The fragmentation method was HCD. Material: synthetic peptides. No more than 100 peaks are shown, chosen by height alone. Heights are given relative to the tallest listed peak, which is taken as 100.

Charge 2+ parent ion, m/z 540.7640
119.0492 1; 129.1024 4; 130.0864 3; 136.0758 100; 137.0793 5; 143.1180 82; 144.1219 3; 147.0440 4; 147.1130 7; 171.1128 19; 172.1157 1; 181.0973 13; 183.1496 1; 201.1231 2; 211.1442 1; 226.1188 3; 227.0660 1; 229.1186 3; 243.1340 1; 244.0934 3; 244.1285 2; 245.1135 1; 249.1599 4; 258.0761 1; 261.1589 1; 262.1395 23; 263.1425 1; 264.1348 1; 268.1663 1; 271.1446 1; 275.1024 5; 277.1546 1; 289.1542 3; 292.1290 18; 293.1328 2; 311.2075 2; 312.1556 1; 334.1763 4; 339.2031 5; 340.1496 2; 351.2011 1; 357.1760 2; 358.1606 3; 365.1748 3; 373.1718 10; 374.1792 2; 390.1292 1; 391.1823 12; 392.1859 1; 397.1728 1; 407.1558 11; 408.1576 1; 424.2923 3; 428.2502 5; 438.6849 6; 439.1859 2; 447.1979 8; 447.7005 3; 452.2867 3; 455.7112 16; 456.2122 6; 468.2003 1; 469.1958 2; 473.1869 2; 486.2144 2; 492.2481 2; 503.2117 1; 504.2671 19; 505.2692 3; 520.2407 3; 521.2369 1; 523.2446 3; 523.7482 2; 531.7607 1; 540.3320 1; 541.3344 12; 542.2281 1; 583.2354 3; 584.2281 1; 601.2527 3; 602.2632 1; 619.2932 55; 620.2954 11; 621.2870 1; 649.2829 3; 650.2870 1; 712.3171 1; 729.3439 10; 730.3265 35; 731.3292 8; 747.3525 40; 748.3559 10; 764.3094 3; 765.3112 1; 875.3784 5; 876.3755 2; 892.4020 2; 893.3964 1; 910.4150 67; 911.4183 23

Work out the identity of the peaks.
147.1130 = y1 +K | 262.1395 = y2 +D | 391.1823 = y3 +E | 504.2671 = y4 +L | 619.2932 = y5 +D | 747.3525 = y6 +Q | 910.4150 = y7 +Y | 455.7112 = y7^2+ | 171.1128 = b2 +GL | 334.1763 = b3 +Y | 129.1024 = y1-18 | 130.0864 = y1-17 | 244.1285 = y2-18 | 245.1135 = y2-17 | 373.1718 = y3-18 | 729.3439 = y6-18 | 730.3265 = y6-17 | 365.1748 = y6-18^2+ | 892.4020 = y7-18 | 447.1979 = y7-17^2+ | 143.1180 = a2 | 531.7607 = prec-18^2+ | 201.1231 = internal DL-28 | 229.1186 = internal DL | 243.1340 = internal LE | 244.0934 = internal QD | 249.1599 = internal LY-28 | 264.1348 = internal YQ-28 | 277.1546 = internal LY | 292.1290 = internal YQ | 340.1496 = internal DLE-18 | 357.1760 = internal QDL | 358.1606 = internal DLE | 407.1558 = internal YQD | 473.1869 = internal DLED | 520.2407 = internal LYQD | 136.0758 = imm Y | 137.0793 = imm Y M+1 | 144.1219 = a2 M+1 | 172.1157 = b2 M+1 | 263.1425 = y2 M+1 | 293.1328 = internal YQ M+1 | 374.1792 = y3-18 M+1 | 392.1859 = y3 M+1 | 408.1576 = internal YQD M+1 | 447.7005 = y7-17^2+ M+1 | 456.2122 = y7^2+ M+1 | 505.2692 = y4 M+1 | 620.2954 = y5 M+1 | 731.3292 = y6-17 M+1 | 748.3559 = y6 M+1 | 911.4183 = y7 M+1

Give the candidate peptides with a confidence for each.
GLYQDLEDK
Estimated confidence: 0.99

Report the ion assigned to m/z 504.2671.
The peak at m/z 504.2671 is the ion y4, which here means the last 4 residues (LEDK), charge 1+.